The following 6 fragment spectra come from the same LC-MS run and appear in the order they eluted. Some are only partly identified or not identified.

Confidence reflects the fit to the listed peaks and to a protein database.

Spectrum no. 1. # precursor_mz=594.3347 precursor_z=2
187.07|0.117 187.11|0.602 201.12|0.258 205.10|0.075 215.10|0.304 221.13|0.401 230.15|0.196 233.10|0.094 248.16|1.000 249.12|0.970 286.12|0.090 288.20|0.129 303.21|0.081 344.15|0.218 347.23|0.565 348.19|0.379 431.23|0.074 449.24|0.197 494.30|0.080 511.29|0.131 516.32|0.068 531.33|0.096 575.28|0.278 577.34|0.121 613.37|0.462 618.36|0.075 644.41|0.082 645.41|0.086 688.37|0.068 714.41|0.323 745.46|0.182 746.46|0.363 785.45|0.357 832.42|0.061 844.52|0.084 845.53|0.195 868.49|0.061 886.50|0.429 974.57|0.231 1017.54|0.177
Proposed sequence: DVEVTLIDRK 0.99
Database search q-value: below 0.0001
From protein: NADH:ubiquinone reductase (non-electrogenic) (ndh, Q8KFF8)
Species: Chlorobaculum tepidum
Peaks accounted for:
303.21  y2+
531.33  y4+
644.41  y5+
745.46  y6+
844.52  y7+
215.10  b2+
344.15  b3+
187.11  a2+
Probably co-isolated: ATMTATPVELR (2+), giving y2+ 288.20, y4+ 516.32, y5+ 613.37, y6+ 714.41, y7+ 785.45, y8+ 886.50, y9+ 1017.54

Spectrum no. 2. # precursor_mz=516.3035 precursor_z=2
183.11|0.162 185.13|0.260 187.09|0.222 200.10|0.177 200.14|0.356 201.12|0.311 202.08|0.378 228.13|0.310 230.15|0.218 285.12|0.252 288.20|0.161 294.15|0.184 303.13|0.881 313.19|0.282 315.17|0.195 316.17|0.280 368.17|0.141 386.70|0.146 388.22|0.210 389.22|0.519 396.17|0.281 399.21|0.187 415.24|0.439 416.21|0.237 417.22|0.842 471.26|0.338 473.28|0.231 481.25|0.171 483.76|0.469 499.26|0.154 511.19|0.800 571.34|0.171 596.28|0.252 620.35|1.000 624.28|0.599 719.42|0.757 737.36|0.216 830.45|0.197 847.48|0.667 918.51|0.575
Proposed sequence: IAQVFNAIR 0.99
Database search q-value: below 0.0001
From protein: Endonuclease/exonuclease/phosphatase domain-containing protein (CT0957, Q8KDT7)
Species: Chlorobaculum tepidum
Peaks accounted for:
288.20  y2+
473.28  y4+
620.35  y5+
719.42  y6+
847.48  y7+
918.51  y8+
185.13  b2+
313.19  b3+
830.45  y7-NH3+

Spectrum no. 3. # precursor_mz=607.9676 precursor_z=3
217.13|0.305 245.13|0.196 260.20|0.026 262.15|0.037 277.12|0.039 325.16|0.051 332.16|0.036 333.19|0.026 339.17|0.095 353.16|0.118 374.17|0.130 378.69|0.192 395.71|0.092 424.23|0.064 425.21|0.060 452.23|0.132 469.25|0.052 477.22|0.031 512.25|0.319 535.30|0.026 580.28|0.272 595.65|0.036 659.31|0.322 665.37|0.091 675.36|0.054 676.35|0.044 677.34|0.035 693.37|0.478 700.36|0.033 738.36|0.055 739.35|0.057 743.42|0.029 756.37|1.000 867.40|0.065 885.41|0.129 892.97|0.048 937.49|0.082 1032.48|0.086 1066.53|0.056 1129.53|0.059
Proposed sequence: SAGHVQLPFEPFSYSR 0.99
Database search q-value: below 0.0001
From protein: 4-hydroxy-3-methylbut-2-en-1-yl diphosphate synthase (flavodoxin) (ispG, Q8KG23)
Species: Chlorobaculum tepidum
Peaks accounted for:
262.15  y2+
425.21  y3+
512.25  y4+
659.31  y5+
756.37  y6+
378.69  y6++
885.41  y7+
1032.48  y8+
1129.53  y9+
353.16  b4+
452.23  b5+
580.28  b6+
693.37  b7+
395.71  b8++
937.49  b9+
469.25  b9++
1066.53  b10+
738.36  y6-H2O+
867.40  y7-H2O+
675.36  b7-H2O+
676.35  b7-NH3+
325.16  a4+
424.23  a5+
665.37  a7+
217.13  int PF-CO
245.13  int PF
277.12  int FE
332.16  int PFS
374.17  int PFE

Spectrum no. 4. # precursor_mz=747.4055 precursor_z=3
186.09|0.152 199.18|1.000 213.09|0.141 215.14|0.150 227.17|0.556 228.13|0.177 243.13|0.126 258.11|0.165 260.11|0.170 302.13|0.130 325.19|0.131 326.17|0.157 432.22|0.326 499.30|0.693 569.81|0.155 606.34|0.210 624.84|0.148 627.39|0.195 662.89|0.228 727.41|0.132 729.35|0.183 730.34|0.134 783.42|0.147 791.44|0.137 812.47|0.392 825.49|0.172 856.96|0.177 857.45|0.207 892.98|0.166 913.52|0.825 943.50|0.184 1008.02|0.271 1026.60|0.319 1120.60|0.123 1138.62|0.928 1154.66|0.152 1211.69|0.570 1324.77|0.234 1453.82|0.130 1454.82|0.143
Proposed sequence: LLETAMQELGQITGQKPQVR 0.99
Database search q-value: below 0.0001
From protein: Large ribosomal subunit protein uL5 (rplE, Q8KAI4)
Species: Chlorobaculum tepidum
Peaks accounted for:
499.30  y4+
627.39  y5+
812.47  y7+
913.52  y8+
1026.60  y9+
1154.66  y10+
1211.69  y11+
606.34  y11++
1324.77  y12+
662.89  y12++
1453.82  y13+
727.41  y13++
791.44  y14++
856.96  y15++
227.17  b2+
199.18  a2+
1120.60  p++
186.09  int GQ
215.14  int IT
228.13  int QV
243.13  int LE
258.11  int QE
260.11  int MQ
302.13  int ETA
325.19  int PQV
857.45  y15++ M+1
1454.82  y13+ M+1

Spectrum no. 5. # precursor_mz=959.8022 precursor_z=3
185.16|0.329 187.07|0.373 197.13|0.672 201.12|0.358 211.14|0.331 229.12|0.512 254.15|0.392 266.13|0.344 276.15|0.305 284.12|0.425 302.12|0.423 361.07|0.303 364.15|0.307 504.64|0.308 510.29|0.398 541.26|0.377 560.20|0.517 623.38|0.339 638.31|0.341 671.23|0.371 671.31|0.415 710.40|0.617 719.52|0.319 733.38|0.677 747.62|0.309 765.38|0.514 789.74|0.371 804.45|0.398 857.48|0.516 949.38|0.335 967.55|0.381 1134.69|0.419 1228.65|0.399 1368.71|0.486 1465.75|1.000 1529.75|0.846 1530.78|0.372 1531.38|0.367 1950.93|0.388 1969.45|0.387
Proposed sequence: GIEGVYAEEMGVLPGM(ox)EELFSLSYIK 0.60 / something else 0.40
Peaks accounted for:
510.29  y4+
623.38  y5+
710.40  y6+
857.48  y7+
1228.65  y10+
1529.75  y13+
765.38  y13++
1368.71  y12-CH4SO+
1465.75  y13-CH4SO+
733.38  y13-CH4SO++
302.12  int PGM(ox)
364.15  int YAE
560.20  int PGM(ox)EE

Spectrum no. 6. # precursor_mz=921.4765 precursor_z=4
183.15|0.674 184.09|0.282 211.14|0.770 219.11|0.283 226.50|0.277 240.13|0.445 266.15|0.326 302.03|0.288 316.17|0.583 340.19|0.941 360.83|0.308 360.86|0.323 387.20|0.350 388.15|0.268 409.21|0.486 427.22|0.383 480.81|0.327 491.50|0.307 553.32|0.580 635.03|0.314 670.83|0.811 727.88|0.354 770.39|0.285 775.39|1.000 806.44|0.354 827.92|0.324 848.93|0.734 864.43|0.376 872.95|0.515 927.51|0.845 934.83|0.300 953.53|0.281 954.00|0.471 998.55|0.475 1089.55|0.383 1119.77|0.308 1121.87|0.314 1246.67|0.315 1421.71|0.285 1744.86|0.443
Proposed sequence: RLLDYGYHAPTVYFPLIVSEALM(ox)IEPTETEAK 0.60 / something else 0.40
Peaks accounted for:
775.39  y7+
1089.55  b9+
848.93  b14++
954.00  b16++
864.43  b7-NH3+

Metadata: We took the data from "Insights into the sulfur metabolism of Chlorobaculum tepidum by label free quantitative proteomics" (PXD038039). Sample: Chlorobaculum tepidum TLS. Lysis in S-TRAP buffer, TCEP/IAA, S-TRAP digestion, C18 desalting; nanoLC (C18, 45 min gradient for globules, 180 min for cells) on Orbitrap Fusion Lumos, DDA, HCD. The peptides result from digestion with trypsin. The data were collected using HCD fragmentation.